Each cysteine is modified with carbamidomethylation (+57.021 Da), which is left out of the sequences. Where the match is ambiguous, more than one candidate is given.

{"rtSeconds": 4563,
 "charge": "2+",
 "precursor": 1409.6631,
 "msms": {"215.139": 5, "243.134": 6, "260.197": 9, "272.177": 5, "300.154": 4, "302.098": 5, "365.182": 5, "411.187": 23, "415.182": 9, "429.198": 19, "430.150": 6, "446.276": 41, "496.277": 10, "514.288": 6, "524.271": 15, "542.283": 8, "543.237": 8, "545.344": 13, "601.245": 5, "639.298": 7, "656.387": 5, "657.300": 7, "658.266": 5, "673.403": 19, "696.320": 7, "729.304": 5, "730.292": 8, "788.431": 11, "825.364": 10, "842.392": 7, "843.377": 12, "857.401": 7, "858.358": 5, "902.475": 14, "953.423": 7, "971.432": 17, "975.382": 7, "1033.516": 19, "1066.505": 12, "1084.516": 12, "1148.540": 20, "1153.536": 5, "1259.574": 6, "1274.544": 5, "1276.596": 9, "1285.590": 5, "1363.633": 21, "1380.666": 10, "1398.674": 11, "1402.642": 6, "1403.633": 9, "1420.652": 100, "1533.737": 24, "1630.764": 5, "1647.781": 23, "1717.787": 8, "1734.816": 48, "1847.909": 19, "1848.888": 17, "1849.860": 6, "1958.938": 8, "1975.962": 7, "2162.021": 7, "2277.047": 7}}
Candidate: ELADIDGEQLSNIGSQDMNDQVWLK
Estimated probability: 0.99
Chemical formula: C119H188N32O45S
Precursor error: -0.4 ppm
Matched intensity: 85%
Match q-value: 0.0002
Order not shown by the fragments: E1-L2, A3-D4, G7-E8, L24-K25
Ions assigned: 260.197 is y2 | 446.276 is y3 | 545.344 is y4 | 673.403 is y5 | 788.431 is y6 | 902.475 is y7 | 1033.516 is y8 | 1148.540 is y9 | 1276.596 is y10 | 1363.633 is y11 | 1420.652 is y12 | 1533.737 is y13 | 1647.781 is y14 | 1734.816 is y15 | 1847.909 is y16 | 1975.962 is y17 | 2162.021 is y19 | 2277.047 is y20 | 243.134 is b2 | 429.198 is b4 | 542.283 is b5 | 843.377 is b8 | 971.432 is b9 | 1084.516 is b10 | 1285.590 is b12 | 1398.674 is b13 | 1259.574 is y10-NH3 | 1402.642 is y12-H2O | 1403.633 is y12-NH3 | 1630.764 is y14-NH3 | 1717.787 is y15-NH3 | 1958.938 is y17-NH3 | 411.187 is b4-H2O | 524.271 is b5-H2O | 639.298 is b6-H2O | 696.320 is b7-H2O | 825.364 is b8-H2O | 953.423 is b9-H2O | 1066.505 is b10-H2O | 1153.536 is b11-H2O | 1380.666 is b13-H2O | 215.139 is a2 | 514.288 is a5 | 300.154 is LAD internal | 302.098 is DGE internal | 415.182 is ADID internal

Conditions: The sample was prepared from Segatella baroniae B14. Proteins were cut into peptides with trypsin. Precursors were fragmented using HCD; instrument: Q Exactive HF.